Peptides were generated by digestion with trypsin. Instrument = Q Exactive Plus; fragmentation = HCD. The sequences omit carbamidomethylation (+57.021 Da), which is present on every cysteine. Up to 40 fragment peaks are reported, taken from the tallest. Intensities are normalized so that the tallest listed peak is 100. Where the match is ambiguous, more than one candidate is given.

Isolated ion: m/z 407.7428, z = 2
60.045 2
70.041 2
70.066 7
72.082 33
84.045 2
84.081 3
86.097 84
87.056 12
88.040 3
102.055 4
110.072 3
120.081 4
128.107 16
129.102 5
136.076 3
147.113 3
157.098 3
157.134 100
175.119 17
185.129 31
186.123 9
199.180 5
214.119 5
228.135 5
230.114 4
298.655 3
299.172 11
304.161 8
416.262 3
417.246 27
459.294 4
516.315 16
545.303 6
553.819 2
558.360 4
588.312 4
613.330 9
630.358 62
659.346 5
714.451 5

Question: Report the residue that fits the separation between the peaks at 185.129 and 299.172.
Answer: Peak-to-peak difference 114.043; matches asparagine (N), residue mass 114.043.

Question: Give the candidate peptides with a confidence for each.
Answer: ALNVIER
Confidence: very high, 99%

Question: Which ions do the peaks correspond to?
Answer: imm(V) 72.082, imm(E-H2O) 84.045, imm(L/I) 86.097, imm(N) 87.056, imm(E) 102.055, a2+ 157.134, y1+ 175.119, b2+ 185.129, internal NV-CO 186.123, internal NV 214.119, internal LN 228.135, b3+ 299.172, y2+ 304.161, y3+ 417.246, y4+ 516.315, y5-NH3+ 613.330, y5+ 630.358

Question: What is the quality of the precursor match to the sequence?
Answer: The computed m/z is 407.7427; the error is therefore +0.2 ppm.